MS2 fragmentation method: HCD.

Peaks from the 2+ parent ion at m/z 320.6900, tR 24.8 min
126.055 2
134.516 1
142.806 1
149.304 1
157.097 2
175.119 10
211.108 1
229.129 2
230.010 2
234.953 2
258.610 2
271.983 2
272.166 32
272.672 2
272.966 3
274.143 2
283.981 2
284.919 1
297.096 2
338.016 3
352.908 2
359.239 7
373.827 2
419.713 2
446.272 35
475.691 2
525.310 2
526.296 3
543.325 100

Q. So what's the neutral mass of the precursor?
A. The m/z less the proton mass (1.00728), all multiplied by 2, is 639.365 Da.

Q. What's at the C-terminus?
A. Arginine, R.

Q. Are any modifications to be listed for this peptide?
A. Negative.

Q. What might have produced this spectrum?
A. PPSLAR (90%)

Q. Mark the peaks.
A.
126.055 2 ?
134.516 1 ?
142.806 1 ?
149.304 1 ?
157.097 2 ?
175.119 10 y1
211.108 1 ?
229.129 2 y2-NH3
230.010 2 ?
234.953 2 ?
258.610 2 ?
271.983 2 ?
272.166 32 y5++
272.672 2 ?
272.966 3 ?
274.143 2 ?
283.981 2 ?
284.919 1 ?
297.096 2 ?
338.016 3 ?
352.908 2 ?
359.239 7 y3
373.827 2 ?
419.713 2 ?
446.272 35 y4
475.691 2 ?
525.310 2 y5-H2O
526.296 3 y5-NH3
543.325 100 y5

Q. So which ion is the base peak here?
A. That peak, m/z 543.325, is y5: the last 5 residues (PSLAR), charge 1+.

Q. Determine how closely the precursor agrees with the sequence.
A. Calculation gives m/z 320.6925, hence an error of -7.7 ppm.

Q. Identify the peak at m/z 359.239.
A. It is y3 at m/z 359.239: the last 3 residues (LAR), charge 1+.

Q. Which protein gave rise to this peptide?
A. Zinc finger C2HC domain-containing protein 1A (ZC2HC1A, Q96GY0), residues 245 to 250; it is shared, with other genes numbering 2.